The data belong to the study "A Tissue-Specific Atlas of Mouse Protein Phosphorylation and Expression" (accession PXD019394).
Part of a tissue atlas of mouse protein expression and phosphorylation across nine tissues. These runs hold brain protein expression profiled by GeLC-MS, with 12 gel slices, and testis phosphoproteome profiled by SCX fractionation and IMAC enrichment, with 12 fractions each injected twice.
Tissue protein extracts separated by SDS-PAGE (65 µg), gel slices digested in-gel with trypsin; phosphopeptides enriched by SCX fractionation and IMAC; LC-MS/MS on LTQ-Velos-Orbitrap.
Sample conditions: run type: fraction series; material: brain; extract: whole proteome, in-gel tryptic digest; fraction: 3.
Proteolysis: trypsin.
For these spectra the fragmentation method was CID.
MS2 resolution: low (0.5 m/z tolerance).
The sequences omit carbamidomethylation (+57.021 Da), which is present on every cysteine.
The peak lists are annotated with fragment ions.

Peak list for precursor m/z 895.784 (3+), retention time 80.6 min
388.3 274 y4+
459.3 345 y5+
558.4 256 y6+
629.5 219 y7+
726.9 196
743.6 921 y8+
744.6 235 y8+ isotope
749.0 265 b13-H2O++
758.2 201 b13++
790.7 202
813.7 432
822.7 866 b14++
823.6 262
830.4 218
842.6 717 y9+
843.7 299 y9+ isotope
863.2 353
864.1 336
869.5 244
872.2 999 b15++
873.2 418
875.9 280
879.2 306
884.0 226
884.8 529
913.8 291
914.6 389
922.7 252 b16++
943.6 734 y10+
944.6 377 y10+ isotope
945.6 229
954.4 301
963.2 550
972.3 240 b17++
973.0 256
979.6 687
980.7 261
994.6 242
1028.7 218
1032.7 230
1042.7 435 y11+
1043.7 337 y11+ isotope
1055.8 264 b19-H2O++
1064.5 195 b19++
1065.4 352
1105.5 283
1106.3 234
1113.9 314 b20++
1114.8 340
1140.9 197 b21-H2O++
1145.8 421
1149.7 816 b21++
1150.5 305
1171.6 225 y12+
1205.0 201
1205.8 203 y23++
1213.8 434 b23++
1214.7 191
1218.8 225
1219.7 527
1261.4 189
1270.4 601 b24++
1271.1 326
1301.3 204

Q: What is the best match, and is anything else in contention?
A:
1. QFDQDHNINLASMEVTVNAVAGALK [0.99]

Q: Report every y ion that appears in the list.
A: y4, y5, y6, y7, y8, y9, y10, y11, y12 and y23.

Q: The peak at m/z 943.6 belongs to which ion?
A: The ion y10+ accounts for m/z 943.6: the last 10 residues (TVNAVAGALK), charge 1+.

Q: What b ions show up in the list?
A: b13, b14, b15, b16, b17, b19, b20, b21, b23 and b24.

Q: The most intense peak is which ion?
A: At m/z 872.2 the ion is b15++, which denotes the first 15 residues (QFDQDHNINLASMEV), charge 2+.